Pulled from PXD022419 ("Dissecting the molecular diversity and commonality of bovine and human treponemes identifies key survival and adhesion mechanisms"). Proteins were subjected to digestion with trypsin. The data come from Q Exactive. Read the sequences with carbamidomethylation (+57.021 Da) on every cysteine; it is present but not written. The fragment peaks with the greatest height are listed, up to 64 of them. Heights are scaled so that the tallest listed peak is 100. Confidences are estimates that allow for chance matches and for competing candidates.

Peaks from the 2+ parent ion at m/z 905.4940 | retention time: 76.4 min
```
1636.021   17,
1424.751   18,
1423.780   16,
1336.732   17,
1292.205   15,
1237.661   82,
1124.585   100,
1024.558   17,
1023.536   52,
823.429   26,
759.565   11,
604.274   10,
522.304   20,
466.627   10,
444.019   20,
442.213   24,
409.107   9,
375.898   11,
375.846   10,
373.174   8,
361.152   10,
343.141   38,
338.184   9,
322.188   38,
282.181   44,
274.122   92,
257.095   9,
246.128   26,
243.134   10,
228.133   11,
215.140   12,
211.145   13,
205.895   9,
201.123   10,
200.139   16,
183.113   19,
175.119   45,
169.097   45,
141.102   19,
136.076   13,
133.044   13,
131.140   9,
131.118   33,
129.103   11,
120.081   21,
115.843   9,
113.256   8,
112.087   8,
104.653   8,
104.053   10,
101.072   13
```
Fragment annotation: y1 +R (175.119), y2 +Y (338.184), y4 +AI (522.304), y7 +ATE (823.429), y9 +TV (1023.536), y10 +T (1124.585), y11 +L (1237.661), y12 +V (1336.732), y13 +S (1423.780), b2 +IC (274.122), a2 (246.128), internal LS-H2O (183.113), internal LS (201.123), internal LT (215.140), internal CLS-H2O (343.141), internal CLS (361.152), internal ATEA (373.174), imm(R-NH3) (112.087), imm(C(cam)) (133.044), imm(Y) (136.076)
Possible sequences:
1. ICLSVLTTVATEAIYR (firm)
Chemical formula: C80H136N20O25S; Calculated mass: 1808.9706 Da; Explained intensity: 55%; Bond coverage: 10 of 15; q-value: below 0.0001; Source protein: Ion-translocating oxidoreductase complex subunit D (rnfD, A0A0B7GUH1); Location: 53-68; Observed mass: 1808.973 Da; Residues whose order the peaks leave open: I1-C2, T8-V9, A10-E12, A13-I14